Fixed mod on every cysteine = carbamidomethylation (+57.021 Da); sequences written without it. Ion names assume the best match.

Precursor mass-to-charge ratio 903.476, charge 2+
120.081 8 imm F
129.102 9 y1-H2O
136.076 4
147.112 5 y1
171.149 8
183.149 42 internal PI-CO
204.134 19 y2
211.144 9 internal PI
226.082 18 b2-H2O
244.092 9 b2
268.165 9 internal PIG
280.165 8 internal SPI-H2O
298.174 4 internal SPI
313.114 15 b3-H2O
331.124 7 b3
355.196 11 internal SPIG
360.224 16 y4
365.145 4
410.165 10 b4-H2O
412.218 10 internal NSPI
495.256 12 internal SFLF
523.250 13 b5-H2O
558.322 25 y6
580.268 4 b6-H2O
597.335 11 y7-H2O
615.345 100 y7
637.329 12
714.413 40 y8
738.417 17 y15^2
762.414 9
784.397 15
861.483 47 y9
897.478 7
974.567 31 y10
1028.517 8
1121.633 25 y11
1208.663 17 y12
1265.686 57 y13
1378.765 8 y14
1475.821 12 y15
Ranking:
* ENSPIGSFLFVGPTGVGK (prob. 0.99)
PTMs: none; Monoisotopic mass: 1804.9359 Da; Explained intensity: 90%; Cleavages seen: 14 of 17; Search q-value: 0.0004; Measured neutral mass: 1804.937 Da

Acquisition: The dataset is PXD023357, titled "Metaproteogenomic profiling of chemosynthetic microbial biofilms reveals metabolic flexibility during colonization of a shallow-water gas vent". The sample: organism: microbial mat metagenome (Epsilon- and Gammaproteobacteria); material: filamentous microbial biofilm; setting: shallow-water marine gas vent, about 3 m depth; extract: total protein, Laemmli buffer and urea, in-gel trypsin digest; method: label-free nanoLC-MS/MS, C18, Q Exactive HF, data-dependent acquisition. Protease used: trypsin.